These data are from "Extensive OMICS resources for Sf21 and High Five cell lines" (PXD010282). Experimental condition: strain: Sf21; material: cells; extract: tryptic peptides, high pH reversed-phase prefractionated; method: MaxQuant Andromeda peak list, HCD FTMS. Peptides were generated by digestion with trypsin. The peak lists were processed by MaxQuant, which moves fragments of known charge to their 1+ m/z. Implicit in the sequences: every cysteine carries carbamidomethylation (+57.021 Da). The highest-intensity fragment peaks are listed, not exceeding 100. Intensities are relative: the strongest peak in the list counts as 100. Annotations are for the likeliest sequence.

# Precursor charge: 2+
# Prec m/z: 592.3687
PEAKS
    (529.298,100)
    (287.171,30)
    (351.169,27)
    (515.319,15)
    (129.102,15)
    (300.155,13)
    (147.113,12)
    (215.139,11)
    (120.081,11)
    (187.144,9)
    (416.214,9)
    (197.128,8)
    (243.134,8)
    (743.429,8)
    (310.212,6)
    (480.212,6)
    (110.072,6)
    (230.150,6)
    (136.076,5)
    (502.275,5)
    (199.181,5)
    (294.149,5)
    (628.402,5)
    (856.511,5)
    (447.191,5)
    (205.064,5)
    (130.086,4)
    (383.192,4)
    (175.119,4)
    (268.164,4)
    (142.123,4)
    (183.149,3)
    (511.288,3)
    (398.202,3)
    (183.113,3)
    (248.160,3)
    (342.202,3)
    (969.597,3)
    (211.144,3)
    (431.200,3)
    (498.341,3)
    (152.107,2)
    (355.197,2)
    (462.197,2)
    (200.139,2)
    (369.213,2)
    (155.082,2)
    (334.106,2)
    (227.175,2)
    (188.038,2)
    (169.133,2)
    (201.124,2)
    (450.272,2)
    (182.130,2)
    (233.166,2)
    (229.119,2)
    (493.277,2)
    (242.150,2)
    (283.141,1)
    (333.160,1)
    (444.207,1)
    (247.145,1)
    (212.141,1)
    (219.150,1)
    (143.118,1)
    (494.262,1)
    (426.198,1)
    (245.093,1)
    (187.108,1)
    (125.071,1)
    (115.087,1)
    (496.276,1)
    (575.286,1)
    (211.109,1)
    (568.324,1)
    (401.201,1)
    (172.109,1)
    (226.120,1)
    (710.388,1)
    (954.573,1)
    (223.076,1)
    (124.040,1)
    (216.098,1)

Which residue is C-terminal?
That is lysine (K).

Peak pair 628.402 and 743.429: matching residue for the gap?
A difference of 115.027 is observed; it matches aspartate (D), residue mass 115.027.

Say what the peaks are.
mz,ion
515.319,y(5)
129.102,y(1)-18
147.113,y(1)
215.139,b(2)
187.144,a(2)
197.128,b(2)-18
743.429,y(7)
310.212,b(3)-18
230.150,y(2)-18
628.402,y(6)
856.511,y(8)
130.086,y(1)-17
383.192,internal-DLPG
268.164,internal-LPG
248.160,y(2)
342.202,internal-LID
969.597,y(9)
369.213,internal-PGLT

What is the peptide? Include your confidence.
LTLIDLPGLTK - 99%

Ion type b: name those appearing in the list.
b2.